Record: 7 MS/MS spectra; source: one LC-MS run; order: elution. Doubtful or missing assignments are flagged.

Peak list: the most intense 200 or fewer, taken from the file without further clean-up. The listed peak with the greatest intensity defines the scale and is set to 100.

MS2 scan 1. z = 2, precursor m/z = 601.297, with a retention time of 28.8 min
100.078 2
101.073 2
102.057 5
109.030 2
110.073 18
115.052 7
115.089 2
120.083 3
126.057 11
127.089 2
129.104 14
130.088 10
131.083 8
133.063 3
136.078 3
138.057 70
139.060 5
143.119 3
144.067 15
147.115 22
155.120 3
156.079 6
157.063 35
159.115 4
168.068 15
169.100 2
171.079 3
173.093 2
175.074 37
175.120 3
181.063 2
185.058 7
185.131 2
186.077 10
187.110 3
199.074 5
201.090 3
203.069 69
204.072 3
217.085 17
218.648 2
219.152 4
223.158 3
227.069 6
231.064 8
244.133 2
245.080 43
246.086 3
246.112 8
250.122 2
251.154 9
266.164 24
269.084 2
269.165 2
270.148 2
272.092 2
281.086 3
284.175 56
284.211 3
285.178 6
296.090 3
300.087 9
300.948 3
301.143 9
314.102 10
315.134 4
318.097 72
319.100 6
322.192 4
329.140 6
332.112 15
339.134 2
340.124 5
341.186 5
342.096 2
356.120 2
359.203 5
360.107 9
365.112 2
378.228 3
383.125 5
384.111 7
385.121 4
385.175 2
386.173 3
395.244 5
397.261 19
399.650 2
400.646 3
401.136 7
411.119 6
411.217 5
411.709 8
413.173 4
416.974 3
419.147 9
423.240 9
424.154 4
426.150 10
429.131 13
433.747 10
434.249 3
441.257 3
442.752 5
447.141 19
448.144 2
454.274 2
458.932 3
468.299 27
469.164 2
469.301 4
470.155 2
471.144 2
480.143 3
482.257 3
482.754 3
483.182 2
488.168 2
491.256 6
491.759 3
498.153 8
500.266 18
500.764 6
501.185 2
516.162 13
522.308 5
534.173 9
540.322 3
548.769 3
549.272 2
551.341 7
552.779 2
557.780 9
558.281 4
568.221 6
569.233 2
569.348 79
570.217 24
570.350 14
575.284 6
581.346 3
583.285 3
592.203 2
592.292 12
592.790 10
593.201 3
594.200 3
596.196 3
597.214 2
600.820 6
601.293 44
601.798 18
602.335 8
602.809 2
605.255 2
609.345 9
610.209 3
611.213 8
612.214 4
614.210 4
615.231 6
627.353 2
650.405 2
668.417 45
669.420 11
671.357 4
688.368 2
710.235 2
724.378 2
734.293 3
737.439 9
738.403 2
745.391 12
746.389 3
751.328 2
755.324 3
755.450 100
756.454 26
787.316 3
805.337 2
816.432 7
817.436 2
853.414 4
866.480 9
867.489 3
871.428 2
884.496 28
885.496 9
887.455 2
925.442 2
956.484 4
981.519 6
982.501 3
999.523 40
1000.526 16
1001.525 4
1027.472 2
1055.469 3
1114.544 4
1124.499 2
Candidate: SDDESVTALHK (prob. 99%)
Molecular formula: C49H80N14O21 | Share of listed intensity explained: 68% | Specificity: one end was not made by the enzyme | Residues the ladder does not order: none
Fragment matches: 102.057 is E immonium | 110.073 is H immonium | 129.104 is y1-H2O | 130.088 is y1-NH3 | 147.115 is y1 | 159.115 is internal-SV-CO | 169.100 is internal-SV-H2O | 173.093 is internal-TA | 175.074 is a2 | 185.058 is b2-H2O | 185.131 is internal-AL | 187.110 is internal-SV | 199.074 is internal-ES-H2O | 203.069 is b2 | 204.072 is b2 13C | 217.085 is internal-ES | 223.158 is internal-LH-CO | 227.069 is internal-DE-H2O | 231.064 is internal-DD | 245.080 is internal-DE | 246.086 is internal-DE 13C | 251.154 is internal-LH | 266.164 is y2-H2O | 284.175 is y2 | 285.178 is y2 13C | 300.087 is b3-H2O | 314.102 is internal-DES-H2O | 318.097 is b3 | 319.100 is b3 13C | 322.192 is internal-ALH | 332.112 is internal-DES | 342.096 is internal-DDE-H2O | 360.107 is internal-DDE | 378.228 is y7 2+ | 397.261 is y3 | 419.147 is a4 | 423.240 is internal-TALH | 429.131 is b4-H2O | 433.747 is y8-H2O 2+ | 434.249 is y8-H2O 2+ 13C | 442.752 is y8 2+ | 447.141 is b4 | 448.144 is b4 13C | 468.299 is y4 | 469.301 is y4 13C | 491.256 is y9-H2O 2+ | 491.759 is y9-H2O 2+ 13C | 500.266 is y9 2+ | 500.764 is y9 2+ 13C | 516.162 is b5-H2O | 534.173 is b5 | 548.769 is y10-H2O 2+ | 549.272 is y10-H2O 2+ 13C | 551.341 is y5-H2O | 557.780 is y10 2+ | 558.281 is y10 2+ 13C | 569.348 is y5 | 570.350 is y5 13C | 592.292 is parent-H2O 2+ | 592.790 is parent-H2O 2+ 13C | 601.293 is parent 2+ | 601.798 is parent 2+ 13C | 615.231 is b6-H2O | 650.405 is y6-H2O | 668.417 is y6 | 669.420 is y6 13C | 734.293 is b7 | 737.439 is y7-H2O | 755.450 is y7 | 756.454 is y7 13C | 787.316 is b8-H2O | 805.337 is b8 | 866.480 is y8-H2O | 867.489 is y8-H2O 13C | 884.496 is y8 | 885.496 is y8 13C | 981.519 is y9-H2O | 982.501 is y9-NH3 | 999.523 is y9 | 1000.526 is y9 13C | 1001.525 is y9 13C2 | 1055.469 is b10 | 1114.544 is y10

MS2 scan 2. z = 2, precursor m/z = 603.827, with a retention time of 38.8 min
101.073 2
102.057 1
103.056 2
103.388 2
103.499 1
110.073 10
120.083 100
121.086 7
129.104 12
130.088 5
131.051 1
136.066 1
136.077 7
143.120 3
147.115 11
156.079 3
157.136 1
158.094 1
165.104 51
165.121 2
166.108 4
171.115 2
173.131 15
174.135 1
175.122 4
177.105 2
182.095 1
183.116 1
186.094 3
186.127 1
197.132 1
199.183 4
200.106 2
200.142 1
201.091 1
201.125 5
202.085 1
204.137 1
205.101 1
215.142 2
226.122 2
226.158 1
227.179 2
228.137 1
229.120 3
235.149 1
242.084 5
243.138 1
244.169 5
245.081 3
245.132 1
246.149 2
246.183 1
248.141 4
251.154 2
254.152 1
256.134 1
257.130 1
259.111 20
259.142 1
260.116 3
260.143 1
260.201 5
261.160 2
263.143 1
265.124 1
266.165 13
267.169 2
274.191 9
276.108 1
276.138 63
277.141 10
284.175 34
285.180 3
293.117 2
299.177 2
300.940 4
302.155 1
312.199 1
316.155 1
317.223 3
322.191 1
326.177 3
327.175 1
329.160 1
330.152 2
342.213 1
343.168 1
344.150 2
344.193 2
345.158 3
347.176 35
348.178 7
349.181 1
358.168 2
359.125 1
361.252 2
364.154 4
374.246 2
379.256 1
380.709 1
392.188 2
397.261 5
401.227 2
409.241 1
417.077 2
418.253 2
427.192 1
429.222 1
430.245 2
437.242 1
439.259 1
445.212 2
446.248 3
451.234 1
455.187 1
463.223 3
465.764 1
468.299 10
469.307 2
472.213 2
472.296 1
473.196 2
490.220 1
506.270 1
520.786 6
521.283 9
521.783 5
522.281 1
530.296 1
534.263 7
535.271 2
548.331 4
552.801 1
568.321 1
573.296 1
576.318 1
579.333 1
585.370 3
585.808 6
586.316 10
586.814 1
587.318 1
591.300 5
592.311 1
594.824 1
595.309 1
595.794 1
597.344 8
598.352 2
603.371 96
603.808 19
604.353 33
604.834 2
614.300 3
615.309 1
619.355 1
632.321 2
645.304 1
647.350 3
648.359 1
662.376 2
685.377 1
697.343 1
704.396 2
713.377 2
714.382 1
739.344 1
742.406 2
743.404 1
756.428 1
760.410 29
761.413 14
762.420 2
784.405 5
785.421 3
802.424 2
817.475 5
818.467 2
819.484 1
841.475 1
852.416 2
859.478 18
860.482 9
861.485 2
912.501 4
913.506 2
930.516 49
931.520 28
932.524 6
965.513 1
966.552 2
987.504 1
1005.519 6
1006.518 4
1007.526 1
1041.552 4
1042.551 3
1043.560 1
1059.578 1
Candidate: FQAVYEAIHK via the M+1 peak (prob. 99%)
Molecular formula: C57H84N14O15 | Share of listed intensity explained: 57% | Residues the ladder does not order: F1-Q2
Fragment matches: 101.073 is Q immonium | 102.057 is E immonium | 110.073 is H immonium | 120.083 is F immonium | 121.086 is F immonium 13C | 129.104 is y1-H2O | 130.088 is y1-NH3 | 136.077 is Y immonium | 143.120 is internal-AV-CO | 147.115 is y1 | 171.115 is internal-AV | 200.106 is internal-QA | 201.091 is internal-EA | 235.149 is internal-VY-CO | 248.141 is a2 | 251.154 is internal-IH | 259.111 is b2-NH3 | 260.116 is b2-NH3 13C | 263.143 is internal-VY | 265.124 is internal-YE-CO | 266.165 is y2-H2O | 267.169 is y2-H2O 13C | 276.138 is b2 | 277.141 is b2 13C | 284.175 is y2 | 285.180 is y2 13C | 293.117 is internal-YE | 299.177 is y5 2+ | 322.191 is internal-AIH | 330.152 is b3-NH3 | 347.176 is b3 | 348.178 is b3 13C | 349.181 is b3 13C2 | 364.154 is internal-YEA | 380.709 is y6 2+ | 392.188 is internal-VYE | 397.261 is y3 | 418.253 is a4 | 429.222 is b4-NH3 | 430.245 is y7 2+ | 446.248 is b4 | 451.234 is internal-EAIH | 463.223 is internal-AVYE | 465.764 is y8 2+ | 468.299 is y4 | 520.786 is y9-H2O 2+ | 521.283 is y9-NH3 2+ | 521.783 is y9-NH3 2+ 13C | 522.281 is y9-NH3 2+ 13C2 | 579.333 is y5-H2O | 591.300 is b5-H2O | 597.344 is y5 | 598.352 is y5 13C | 760.410 is y6 | 761.413 is y6 13C | 762.420 is y6 13C2 | 841.475 is y7-H2O | 859.478 is y7 | 860.482 is y7 13C | 861.485 is y7 13C2 | 912.501 is y8-H2O | 913.506 is y8-H2O 13C | 930.516 is y8 | 931.520 is y8 13C | 932.524 is y8 13C2 | 1041.552 is y9-NH3 | 1042.551 is y9-NH3 13C | 1043.560 is y9-NH3 13C2

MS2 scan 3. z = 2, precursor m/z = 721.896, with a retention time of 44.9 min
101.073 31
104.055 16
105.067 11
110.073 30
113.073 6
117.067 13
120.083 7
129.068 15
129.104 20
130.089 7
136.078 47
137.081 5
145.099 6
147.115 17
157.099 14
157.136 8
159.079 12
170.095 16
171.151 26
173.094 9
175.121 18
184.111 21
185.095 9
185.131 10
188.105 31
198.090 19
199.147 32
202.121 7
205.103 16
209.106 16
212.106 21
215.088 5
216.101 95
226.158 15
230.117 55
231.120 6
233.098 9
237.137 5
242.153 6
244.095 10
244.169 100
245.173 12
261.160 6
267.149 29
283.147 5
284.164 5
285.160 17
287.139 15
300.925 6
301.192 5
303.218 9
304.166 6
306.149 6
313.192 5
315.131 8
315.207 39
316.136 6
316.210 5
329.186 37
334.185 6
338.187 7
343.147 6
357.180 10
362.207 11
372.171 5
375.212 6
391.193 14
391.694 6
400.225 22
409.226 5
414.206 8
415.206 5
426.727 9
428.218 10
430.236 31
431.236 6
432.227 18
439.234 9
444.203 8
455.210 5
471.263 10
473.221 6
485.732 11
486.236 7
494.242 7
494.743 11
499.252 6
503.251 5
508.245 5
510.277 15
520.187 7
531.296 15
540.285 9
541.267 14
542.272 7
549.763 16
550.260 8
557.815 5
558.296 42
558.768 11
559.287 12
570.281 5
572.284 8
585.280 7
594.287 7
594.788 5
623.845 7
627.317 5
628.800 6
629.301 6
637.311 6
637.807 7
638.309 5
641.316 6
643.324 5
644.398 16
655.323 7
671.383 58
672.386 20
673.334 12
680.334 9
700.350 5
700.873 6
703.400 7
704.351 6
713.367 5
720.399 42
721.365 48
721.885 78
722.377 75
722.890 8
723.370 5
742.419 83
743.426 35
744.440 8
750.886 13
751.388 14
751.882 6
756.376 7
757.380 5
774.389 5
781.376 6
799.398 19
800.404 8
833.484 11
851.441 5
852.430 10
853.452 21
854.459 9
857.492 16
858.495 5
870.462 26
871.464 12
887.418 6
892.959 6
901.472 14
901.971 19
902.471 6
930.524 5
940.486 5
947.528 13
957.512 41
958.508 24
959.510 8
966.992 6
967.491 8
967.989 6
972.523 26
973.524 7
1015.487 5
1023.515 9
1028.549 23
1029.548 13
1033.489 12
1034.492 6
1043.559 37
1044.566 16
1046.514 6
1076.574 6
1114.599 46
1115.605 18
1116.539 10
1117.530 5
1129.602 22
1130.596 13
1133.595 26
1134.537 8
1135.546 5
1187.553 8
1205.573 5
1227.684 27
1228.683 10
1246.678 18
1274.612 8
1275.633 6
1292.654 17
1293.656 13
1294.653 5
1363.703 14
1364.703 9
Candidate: (+57.02)-SALAADNVLVQER (prob. 75%); or anything else (prob. 25%)
Fragment matches: 101.073 is Q immonium | 117.067 is a1 | 175.121 is y1 | 188.105 is a2 | 198.090 is b2-H2O | 216.101 is b2 | 287.139 is y2-NH3 | 301.192 is a3 | 304.166 is y2 | 329.186 is b3 | 357.180 is internal-VQE | 400.225 is b4 | 432.227 is y3 | 471.263 is b5 | 531.296 is y4 | 799.398 is b8 | 800.404 is b8 13C | 857.492 is y7 | 858.495 is y7 13C | 972.523 is y8 | 973.524 is y8 13C | 1043.559 is y9 | 1044.566 is y9 13C | 1114.599 is y10 | 1115.605 is y10 13C | 1227.684 is y11 | 1228.683 is y11 13C

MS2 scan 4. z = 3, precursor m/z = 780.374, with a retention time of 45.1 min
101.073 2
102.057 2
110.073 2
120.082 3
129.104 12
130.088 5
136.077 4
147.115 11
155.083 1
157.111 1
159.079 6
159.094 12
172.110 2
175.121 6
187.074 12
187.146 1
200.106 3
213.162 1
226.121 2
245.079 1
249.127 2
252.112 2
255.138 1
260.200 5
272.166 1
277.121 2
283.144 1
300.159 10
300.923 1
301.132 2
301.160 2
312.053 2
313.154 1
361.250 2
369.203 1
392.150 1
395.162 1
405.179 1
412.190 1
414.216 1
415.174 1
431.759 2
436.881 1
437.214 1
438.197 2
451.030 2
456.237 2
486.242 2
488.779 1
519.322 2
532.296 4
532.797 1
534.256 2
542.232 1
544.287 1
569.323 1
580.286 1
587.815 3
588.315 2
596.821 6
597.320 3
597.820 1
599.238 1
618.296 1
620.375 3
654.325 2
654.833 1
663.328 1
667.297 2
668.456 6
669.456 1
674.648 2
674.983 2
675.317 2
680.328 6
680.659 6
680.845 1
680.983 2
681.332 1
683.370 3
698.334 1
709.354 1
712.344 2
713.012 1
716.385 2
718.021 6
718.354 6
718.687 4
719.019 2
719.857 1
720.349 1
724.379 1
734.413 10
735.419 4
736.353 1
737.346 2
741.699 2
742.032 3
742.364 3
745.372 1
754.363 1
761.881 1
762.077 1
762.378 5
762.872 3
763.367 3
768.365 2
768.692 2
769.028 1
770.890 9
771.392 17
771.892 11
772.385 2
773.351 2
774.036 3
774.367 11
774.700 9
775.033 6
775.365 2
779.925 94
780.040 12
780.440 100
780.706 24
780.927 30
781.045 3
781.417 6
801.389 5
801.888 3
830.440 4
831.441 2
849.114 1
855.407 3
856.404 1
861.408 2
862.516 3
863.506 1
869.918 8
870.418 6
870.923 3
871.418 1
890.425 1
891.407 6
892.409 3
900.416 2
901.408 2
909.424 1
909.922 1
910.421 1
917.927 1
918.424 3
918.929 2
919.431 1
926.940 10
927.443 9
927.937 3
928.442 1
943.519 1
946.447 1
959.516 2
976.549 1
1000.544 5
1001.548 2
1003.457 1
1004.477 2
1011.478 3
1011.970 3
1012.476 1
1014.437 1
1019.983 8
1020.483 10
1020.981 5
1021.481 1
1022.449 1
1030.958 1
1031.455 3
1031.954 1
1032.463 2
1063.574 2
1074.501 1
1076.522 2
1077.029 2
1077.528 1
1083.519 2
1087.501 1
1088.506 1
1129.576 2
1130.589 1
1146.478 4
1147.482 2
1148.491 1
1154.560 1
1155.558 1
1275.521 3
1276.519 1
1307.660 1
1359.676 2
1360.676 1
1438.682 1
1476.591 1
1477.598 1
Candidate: DALWNHYMDESNKNTSATLK via the M+1 peak (prob. 99%)
Molecular formula: C100H152N28O35S | Share of listed intensity explained: 42% | From protein: Uncharacterized protein (KII88_02895, A0AB35FYG9) | Residues the ladder does not order: S16-A17
Fragment matches: 102.057 is E immonium | 110.073 is H immonium | 129.104 is y1-H2O | 130.088 is y1-NH3 | 136.077 is Y immonium | 147.115 is y1 | 159.079 is a2 | 159.094 is W immonium | 187.074 is b2 | 245.079 is internal-DE | 252.112 is internal-NH | 260.200 is y2 | 272.166 is a3 | 300.159 is b3 | 301.132 is internal-WN | 301.160 is b3 13C | 361.250 is y3 | 414.216 is internal-LWN | 415.174 is internal-NHY | 431.759 is y8 2+ | 438.197 is internal-WNH | 486.242 is b4 | 488.779 is y9 2+ | 519.322 is y5 | 532.296 is y10 2+ | 532.797 is y10 2+ 13C | 587.815 is y11-H2O 2+ | 588.315 is y11-H2O 2+ 13C | 596.821 is y11 2+ | 597.320 is y11 2+ 13C | 597.820 is y11 2+ 13C2 | 620.375 is y6 | 680.328 is y17 3+ | 680.659 is y17 3+ 13C | 709.354 is a6 | 718.021 is y18 3+ | 718.354 is y18 3+ 13C | 718.687 is y18 3+ 13C2 | 719.019 is y18 3+ 13C3 | 719.857 is y13 2+ | 734.413 is y7 | 735.419 is y7 13C | 737.346 is b6 | 741.699 is y19 3+ | 742.032 is y19 3+ 13C | 742.364 is y19 3+ 13C2 | 774.036 is parent-H2O 3+ | 774.367 is parent-NH3 3+ | 774.700 is parent-NH3 3+ 13C | 775.033 is parent-NH3 3+ 13C2 | 775.365 is parent-NH3 3+ 13C3 | 780.040 is parent 3+ | 801.389 is y14 2+ | 801.888 is y14 2+ 13C | 861.408 is y15-NH3 2+ | 862.516 is y8 | 869.918 is y15 2+ | 870.418 is y15 2+ 13C | 870.923 is y15 2+ 13C2 | 871.418 is y15 2+ 13C3 | 900.416 is b7 | 917.927 is y16-H2O 2+ | 918.424 is y16-NH3 2+ | 918.929 is y16-NH3 2+ 13C | 919.431 is y16-NH3 2+ 13C2 | 926.940 is y16 2+ | 927.443 is y16 2+ 13C | 927.937 is y16 2+ 13C2 | 928.442 is y16 2+ 13C3 | 976.549 is y9 | 1003.457 is a8 | 1011.478 is y17-NH3 2+ | 1014.437 is b8-NH3 | 1019.983 is y17 2+ | 1020.483 is y17 2+ 13C | 1020.981 is y17 2+ 13C2 | 1021.481 is y17 2+ 13C3 | 1030.958 is b18-H2O 2+ | 1031.455 is b8 | 1032.463 is b8 13C | 1076.522 is y18 2+ | 1077.029 is y18 2+ 13C | 1077.528 is y18 2+ 13C2 | 1087.501 is b19-H2O 2+ | 1146.478 is b9 | 1147.482 is b9 13C | 1148.491 is b9 13C2 | 1275.521 is b10 | 1276.519 is b10 13C | 1307.660 is y12 | 1476.591 is b12 | 1477.598 is b12 13C

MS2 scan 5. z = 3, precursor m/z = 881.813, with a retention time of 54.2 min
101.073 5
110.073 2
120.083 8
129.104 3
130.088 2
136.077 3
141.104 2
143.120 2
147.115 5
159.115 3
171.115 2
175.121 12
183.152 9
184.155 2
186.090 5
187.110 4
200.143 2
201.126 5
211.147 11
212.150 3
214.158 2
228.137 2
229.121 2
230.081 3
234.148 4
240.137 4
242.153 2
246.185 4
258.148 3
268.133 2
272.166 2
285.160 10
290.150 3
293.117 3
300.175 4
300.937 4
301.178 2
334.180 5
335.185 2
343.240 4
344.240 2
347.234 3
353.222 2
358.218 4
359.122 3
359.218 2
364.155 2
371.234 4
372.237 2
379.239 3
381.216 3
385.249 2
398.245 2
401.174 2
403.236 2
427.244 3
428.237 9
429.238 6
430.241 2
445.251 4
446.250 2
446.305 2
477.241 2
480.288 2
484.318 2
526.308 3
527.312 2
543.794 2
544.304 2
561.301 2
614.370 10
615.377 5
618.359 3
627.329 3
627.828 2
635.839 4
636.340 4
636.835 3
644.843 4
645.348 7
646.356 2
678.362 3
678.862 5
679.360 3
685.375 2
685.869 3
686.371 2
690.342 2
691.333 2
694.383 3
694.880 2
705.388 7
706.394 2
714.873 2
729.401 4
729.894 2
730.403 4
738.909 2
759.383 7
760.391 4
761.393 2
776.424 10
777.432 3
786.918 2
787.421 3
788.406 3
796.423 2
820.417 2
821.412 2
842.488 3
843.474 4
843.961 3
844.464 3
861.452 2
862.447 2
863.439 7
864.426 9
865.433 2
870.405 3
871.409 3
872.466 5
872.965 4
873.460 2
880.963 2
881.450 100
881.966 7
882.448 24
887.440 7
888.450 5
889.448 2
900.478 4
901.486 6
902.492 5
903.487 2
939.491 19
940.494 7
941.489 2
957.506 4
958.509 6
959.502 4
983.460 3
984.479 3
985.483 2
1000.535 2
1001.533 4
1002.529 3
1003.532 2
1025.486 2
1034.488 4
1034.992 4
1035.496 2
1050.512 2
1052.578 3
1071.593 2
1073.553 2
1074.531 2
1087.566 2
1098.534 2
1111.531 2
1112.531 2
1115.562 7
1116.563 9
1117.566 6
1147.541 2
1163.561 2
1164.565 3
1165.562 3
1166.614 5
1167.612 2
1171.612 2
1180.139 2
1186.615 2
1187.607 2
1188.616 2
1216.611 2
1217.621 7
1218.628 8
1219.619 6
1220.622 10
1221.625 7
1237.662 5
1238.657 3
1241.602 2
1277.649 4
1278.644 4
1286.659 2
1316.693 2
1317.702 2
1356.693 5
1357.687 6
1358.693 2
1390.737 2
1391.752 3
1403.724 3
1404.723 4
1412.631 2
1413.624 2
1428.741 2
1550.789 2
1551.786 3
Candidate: QGVLVDNHLQTTVANIYASGDVISK via the M+1 peak (prob. 99%)
Molecular formula: C115H188N32O39 | Share of listed intensity explained: 22% | Residues the ladder does not order: Q1-G2, D6-V13, G20-D21
Fragment matches: 101.073 is a1 | 110.073 is H immonium | 129.104 is y1-H2O | 130.088 is y1-NH3 | 136.077 is Y immonium | 147.115 is y1 | 186.090 is b2 | 234.148 is y2 | 268.133 is b3-NH3 | 272.166 is y5-H2O 2+ | 285.160 is b3 | 347.234 is y3 | 381.216 is b4-NH3 | 398.245 is b4 | 446.305 is y4 | 480.288 is b5-NH3 | 543.794 is b10-H2O 2+ | 544.304 is y5-NH3 | 618.359 is y6 | 644.843 is b12-H2O 2+ | 645.348 is b12-H2O 2+ 13C | 694.383 is b13-H2O 2+ | 694.880 is b13-H2O 2+ 13C | 705.388 is y7 | 706.394 is y7 13C | 738.909 is b14 2+ | 776.424 is y8 | 777.432 is y8 13C | 786.918 is b15-H2O 2+ | 787.421 is b15-H2O 2+ 13C | 843.961 is b16-NH3 2+ | 844.464 is b16-NH3 2+ 13C | 939.491 is y9 | 940.494 is y9 13C | 941.489 is y9 13C2 | 1052.578 is y10 | 1073.553 is y20 2+ | 1087.566 is b10-NH3 | 1166.614 is y11 | 1167.612 is y11 13C | 1220.622 is y12-NH3 | 1221.625 is y12-NH3 13C | 1237.662 is y12 | 1238.657 is y12 13C

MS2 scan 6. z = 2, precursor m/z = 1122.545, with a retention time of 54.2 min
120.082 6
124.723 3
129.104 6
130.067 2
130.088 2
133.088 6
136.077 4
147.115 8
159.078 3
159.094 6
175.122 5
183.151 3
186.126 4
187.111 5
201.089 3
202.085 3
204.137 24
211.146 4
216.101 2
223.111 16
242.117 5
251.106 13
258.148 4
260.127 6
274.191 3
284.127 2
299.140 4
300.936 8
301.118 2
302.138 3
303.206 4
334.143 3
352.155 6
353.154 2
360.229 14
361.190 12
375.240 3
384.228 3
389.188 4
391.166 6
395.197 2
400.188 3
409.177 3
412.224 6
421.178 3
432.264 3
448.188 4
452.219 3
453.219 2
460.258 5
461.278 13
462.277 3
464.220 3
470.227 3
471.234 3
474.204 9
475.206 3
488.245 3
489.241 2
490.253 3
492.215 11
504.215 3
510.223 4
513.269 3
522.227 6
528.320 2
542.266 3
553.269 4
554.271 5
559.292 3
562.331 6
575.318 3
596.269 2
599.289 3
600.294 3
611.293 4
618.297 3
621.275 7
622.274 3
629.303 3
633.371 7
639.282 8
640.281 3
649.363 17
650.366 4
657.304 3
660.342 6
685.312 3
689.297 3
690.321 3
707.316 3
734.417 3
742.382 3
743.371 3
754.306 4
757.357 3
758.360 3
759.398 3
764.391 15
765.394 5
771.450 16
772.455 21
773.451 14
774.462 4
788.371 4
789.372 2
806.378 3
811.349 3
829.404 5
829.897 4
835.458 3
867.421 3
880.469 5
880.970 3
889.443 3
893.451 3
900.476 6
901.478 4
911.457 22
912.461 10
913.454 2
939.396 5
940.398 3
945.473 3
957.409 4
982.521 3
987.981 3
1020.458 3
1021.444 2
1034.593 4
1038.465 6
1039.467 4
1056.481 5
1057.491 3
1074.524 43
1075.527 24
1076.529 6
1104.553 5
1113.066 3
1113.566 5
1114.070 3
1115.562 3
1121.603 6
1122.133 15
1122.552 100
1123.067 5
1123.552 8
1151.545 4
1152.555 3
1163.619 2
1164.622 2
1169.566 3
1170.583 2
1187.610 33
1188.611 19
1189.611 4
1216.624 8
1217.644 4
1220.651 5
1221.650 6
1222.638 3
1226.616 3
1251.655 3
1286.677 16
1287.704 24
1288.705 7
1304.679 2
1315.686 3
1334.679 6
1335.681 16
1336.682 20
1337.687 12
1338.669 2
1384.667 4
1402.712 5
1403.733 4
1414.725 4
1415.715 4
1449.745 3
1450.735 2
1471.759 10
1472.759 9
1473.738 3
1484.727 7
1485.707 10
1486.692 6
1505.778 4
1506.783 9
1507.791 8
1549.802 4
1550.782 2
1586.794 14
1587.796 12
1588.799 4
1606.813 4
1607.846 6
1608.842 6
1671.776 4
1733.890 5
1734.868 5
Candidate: SYTGTFN(+0.98)GQVIYFDSTTGVGK via the M+1 peak (prob. 90%)
Molecular formula: C101H147N23O35 | Share of listed intensity explained: 42% | From protein: dextransucrase (KIJ07_01180, A0ABS7V231) | Residues the ladder does not order: S1-Y2
Fragment matches: 120.082 is F immonium | 129.104 is y1-H2O | 130.088 is y1-NH3 | 136.077 is Y immonium | 147.115 is y1 | 159.078 is internal-TG | 186.126 is y2-H2O | 187.111 is y2-NH3 | 204.137 is y2 | 223.111 is a2 | 242.117 is internal-TGT-H2O | 251.106 is b2 | 258.148 is internal-TGV | 260.127 is internal-TGT | 301.118 is internal-N(+0.98)GQ | 303.206 is y3 | 334.143 is b3-H2O | 352.155 is b3 | 360.229 is y4 | 391.166 is b4-H2O | 400.188 is internal-N(+0.98)GQV | 409.177 is b4 | 421.178 is internal-GTFN(+0.98) | 448.188 is internal-FN(+0.98)GQ | 461.278 is y5 | 462.277 is y5 13C | 492.215 is b5-H2O | 510.223 is b5 | 562.331 is y6 | 629.303 is a6 | 639.282 is b6-H2O | 640.281 is b6-H2O 13C | 649.363 is y7 | 650.366 is y7 13C | 657.304 is b6 | 754.306 is b7-H2O | 764.391 is y8 | 765.394 is y8 13C | 893.451 is y9-H2O | 911.457 is y9 | 912.461 is y9 13C | 939.396 is b9-H2O | 940.398 is b9-H2O 13C | 957.409 is b9 | 987.981 is y19-H2O 2+ | 1038.465 is b10-H2O | 1039.467 is b10-H2O 13C | 1056.481 is b10 | 1057.491 is b10 13C | 1074.524 is y10 | 1075.527 is y10 13C | 1076.529 is y10 13C2 | 1151.545 is b11-H2O | 1152.555 is b11-H2O 13C | 1169.566 is b11 | 1187.610 is y11 | 1188.611 is y11 13C | 1189.611 is y11 13C2 | 1286.677 is y12 | 1414.725 is y13 | 1471.759 is y14 | 1472.759 is y14 13C | 1586.794 is y15 | 1587.796 is y15 13C | 1588.799 is y15 13C2

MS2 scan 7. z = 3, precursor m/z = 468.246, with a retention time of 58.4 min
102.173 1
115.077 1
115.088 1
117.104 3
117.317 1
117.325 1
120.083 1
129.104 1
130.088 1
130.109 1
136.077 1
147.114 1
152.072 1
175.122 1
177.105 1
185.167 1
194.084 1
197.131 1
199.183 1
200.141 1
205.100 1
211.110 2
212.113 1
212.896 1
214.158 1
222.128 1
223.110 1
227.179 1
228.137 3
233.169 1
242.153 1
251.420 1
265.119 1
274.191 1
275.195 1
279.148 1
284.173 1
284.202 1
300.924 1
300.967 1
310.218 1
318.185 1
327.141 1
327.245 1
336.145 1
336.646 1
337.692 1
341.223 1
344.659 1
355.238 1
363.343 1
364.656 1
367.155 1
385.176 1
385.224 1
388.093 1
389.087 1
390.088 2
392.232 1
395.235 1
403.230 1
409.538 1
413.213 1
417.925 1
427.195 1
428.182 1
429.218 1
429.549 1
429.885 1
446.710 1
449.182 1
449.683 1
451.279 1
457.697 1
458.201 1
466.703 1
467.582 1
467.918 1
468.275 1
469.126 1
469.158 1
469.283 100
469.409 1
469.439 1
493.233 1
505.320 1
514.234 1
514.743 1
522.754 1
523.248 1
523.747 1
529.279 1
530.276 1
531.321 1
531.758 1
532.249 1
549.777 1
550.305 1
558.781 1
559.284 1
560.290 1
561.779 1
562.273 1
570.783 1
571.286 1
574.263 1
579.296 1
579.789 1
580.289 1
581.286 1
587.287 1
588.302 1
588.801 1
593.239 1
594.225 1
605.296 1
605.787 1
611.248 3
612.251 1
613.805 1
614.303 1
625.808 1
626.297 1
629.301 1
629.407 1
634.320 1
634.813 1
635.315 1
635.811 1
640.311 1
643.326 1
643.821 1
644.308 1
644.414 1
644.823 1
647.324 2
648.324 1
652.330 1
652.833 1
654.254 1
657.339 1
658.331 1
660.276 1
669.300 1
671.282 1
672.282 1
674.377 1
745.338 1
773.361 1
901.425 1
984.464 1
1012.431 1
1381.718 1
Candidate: VQLIGFGNFEVR plus an aluminium ion in place of three protons (+23.958 Da), site not determined (prob. 90%)
Fragment matches: 120.083 is F immonium | 175.122 is y1 | 200.141 is a2 | 211.110 is b2-NH3 | 212.113 is b2-NH3 13C | 228.137 is b2 | 274.191 is y2 | 275.195 is y2 13C | 284.202 is internal-LIG | 318.185 is internal-IGF | 336.145 is y5-NH3 2+ | 336.646 is y5-NH3 2+ 13C | 341.223 is b3 | 344.659 is y5 2+ | 355.238 is internal-QLI | 364.656 is y6-NH3 2+ | 427.195 is y3 | 522.754 is y9-H2O 2+ | 523.248 is y9-NH3 2+ | 523.747 is y9-NH3 2+ 13C | 531.758 is y9 2+ | 574.263 is y4 | 579.296 is y10-H2O 2+ | 579.789 is y10-NH3 2+ | 580.289 is y10-NH3 2+ 13C | 588.302 is y10 2+ | 588.801 is y10 2+ 13C | 643.326 is y11-H2O 2+ | 643.821 is y11-NH3 2+ | 652.330 is y11 2+ | 652.833 is y11 2+ 13C | 671.282 is y5-NH3 | 672.282 is y5-NH3 13C | 745.338 is y6

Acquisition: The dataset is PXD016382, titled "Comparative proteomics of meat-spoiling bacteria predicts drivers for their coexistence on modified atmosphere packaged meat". The digesting enzyme was trypsin. Note that the data were acquired on Q Exactive HF-X with HCD fragmentation.